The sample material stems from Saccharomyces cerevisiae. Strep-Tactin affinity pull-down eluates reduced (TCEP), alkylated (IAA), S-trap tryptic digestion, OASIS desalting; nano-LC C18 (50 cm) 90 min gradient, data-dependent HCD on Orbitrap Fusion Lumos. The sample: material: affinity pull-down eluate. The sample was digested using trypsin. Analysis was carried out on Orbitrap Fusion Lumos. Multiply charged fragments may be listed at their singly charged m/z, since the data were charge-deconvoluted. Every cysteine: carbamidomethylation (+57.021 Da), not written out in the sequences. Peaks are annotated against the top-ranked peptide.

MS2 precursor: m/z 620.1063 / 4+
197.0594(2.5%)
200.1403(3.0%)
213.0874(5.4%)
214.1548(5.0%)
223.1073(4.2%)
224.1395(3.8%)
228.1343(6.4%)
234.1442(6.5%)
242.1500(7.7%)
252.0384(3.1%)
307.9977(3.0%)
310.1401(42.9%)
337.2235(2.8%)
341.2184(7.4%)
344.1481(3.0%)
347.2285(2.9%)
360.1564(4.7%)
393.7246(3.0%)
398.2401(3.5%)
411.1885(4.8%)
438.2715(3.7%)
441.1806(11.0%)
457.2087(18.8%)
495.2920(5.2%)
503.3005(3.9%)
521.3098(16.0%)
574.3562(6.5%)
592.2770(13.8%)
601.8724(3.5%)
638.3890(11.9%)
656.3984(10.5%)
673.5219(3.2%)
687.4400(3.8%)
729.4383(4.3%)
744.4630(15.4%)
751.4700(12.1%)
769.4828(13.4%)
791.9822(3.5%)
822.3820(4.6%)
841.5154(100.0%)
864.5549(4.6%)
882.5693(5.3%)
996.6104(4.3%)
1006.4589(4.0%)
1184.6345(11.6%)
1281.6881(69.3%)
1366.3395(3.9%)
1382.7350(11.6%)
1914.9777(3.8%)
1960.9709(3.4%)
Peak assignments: y_2 +SK 234.1442; y_3 +I 347.2285; y_5 +NL 574.3562; y_6 +I 687.4400; y_7 +G 744.4630; y_8 +P 841.5154; y_11 +PDM 1184.6345; y_12 +P 1281.6881; y_13 +T 1382.7350; b_2 +QI 242.1500; b_6 656.3984; b_7 +L 769.4828; b_8 +L 882.5693; b_9 +N 996.6104; b_2-H2O 224.1395; b_3-H2O 337.2235; b_4-H2O 438.2715; b_6-H2O 638.3890; b_7-H2O 751.4700; b_8-H2O 864.5549; a_2 214.1548; LN-CO internal 200.1403; PD internal 213.0874; LN internal 228.1343; PPD internal 310.1401; LLN internal 341.2184; GINL internal 398.2401; TPPD internal 411.1885; PPDM internal 441.1806; PGINL internal 495.2920
Candidate: QIITTVLLNVTPPDMPGINLISK (0.99)
Modifications: none
Elemental formula: C112H193N27O33S
Monoisotopic mass: 2476.3975 Da
Mass error: -0.6 ppm
Matched intensity: 78%
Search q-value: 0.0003
Protein match: DNA-directed RNA polymerase I subunit RPA190 (RPA190, P10964)
Protein positions: 730-752
Species: Saccharomyces cerevisiae
Neutral mass: 2476.396 Da